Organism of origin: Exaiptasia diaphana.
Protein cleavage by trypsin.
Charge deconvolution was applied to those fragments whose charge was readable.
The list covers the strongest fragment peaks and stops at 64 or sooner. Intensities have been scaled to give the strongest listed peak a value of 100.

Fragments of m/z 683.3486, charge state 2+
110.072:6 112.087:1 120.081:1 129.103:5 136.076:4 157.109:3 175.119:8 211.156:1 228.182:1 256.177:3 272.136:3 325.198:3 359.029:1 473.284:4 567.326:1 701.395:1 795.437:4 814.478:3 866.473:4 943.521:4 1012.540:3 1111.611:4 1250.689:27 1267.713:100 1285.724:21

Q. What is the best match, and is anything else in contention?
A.
  RVS(+79.97)EIVEAINR, probability 0.99

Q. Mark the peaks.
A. 112.087 [immonium R-NH3]; 157.109 [y1-H2O]; 175.119 [y1]; 228.182 [a2]; 256.177 [b2]; 272.136 [y2-NH3]; 325.198 [b3-H3PO4]; 473.284 [y4]; 567.326 [b5-H3PO4]; 701.395 [y6]; 795.437 [b7-H3PO4]; 814.478 [y7]; 866.473 [b8-H3PO4]; 943.521 [y8]; 1012.540 [y9-H3PO4]; 1111.611 [y10-H3PO4]

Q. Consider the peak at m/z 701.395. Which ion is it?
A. Assignment for m/z 701.395: y6, i.e. the last 6 residues (VEAINR), charge 1+.

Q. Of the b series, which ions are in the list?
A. b2.

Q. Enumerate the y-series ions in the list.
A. y1, y4, y6, y7 and y8.

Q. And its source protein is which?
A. chitin synthase (A0A913X4U7), residues 208 to 218.